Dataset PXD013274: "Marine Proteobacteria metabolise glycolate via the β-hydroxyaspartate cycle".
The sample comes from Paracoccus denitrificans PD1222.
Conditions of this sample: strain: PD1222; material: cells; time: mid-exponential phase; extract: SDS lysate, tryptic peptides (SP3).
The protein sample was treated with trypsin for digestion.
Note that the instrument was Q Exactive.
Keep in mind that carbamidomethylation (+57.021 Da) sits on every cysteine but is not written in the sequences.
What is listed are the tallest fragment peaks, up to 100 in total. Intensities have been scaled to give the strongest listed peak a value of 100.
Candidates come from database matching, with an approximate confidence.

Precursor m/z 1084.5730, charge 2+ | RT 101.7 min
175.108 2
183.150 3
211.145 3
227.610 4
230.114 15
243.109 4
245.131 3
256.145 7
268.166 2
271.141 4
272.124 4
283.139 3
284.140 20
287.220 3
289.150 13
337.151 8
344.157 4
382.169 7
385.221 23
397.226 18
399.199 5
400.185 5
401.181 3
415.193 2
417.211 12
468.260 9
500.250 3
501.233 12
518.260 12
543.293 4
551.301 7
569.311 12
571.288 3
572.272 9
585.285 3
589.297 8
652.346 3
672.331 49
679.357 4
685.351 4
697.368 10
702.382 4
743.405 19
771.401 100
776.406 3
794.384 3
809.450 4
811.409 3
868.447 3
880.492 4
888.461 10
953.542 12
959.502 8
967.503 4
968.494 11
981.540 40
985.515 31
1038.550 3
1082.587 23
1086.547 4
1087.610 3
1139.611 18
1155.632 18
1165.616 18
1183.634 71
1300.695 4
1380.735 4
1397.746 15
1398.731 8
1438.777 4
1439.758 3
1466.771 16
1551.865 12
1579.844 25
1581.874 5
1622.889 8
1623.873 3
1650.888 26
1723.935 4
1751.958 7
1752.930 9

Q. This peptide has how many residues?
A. Peptide length = 20 residues.

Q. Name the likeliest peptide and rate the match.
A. RIDGTEVPITTPWLATQNGV
Assignment confidence: 0.99

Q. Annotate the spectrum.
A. 175.11 y2, 183.15 int PI-CO, 211.15 int PI, 230.11 int TQ, 243.11 int QN, 256.15 int PW-CO, 271.14 y3-H2O, 272.12 y3-NH3, 284.14 int PW, 289.15 y3, 344.16 int TQN, 385.22 b3, 397.23 int PWL, 399.20 y4-H2O, 400.19 y4-NH3, 401.18 int TQNG, 415.19 int ATQN, 417.21 y4, 468.26 int PWLA, 500.25 y5-H2O, 501.23 y5-NH3, 518.26 y5, 543.29 b5, 569.31 int PWLAT, 571.29 y6-H2O, 572.27 y6-NH3, 589.30 y6, 672.33 b6, 685.35 y7-NH3, 697.37 int PWLATQ, 702.38 y7, 743.41 a7, 771.40 b7, 868.45 b8, 888.46 y8, 953.54 a9, 967.50 y9-H2O, 968.49 y9-NH3, 981.54 b9, 985.52 y9, 1082.59 b10, 1086.55 y10, 1165.62 b11-H2O, 1183.63 b11, 1300.70 y12, 1380.74 y13-NH3, 1397.75 y13, 1438.78 a13, 1466.77 b13, 1551.87 a14, 1579.84 b14, 1622.89 a15, 1650.89 b15, 1723.94 a16, 1751.96 b16

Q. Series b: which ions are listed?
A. b3, b5, b6, b7, b8, b9, b10, b11, b13, b14, b15 and b16.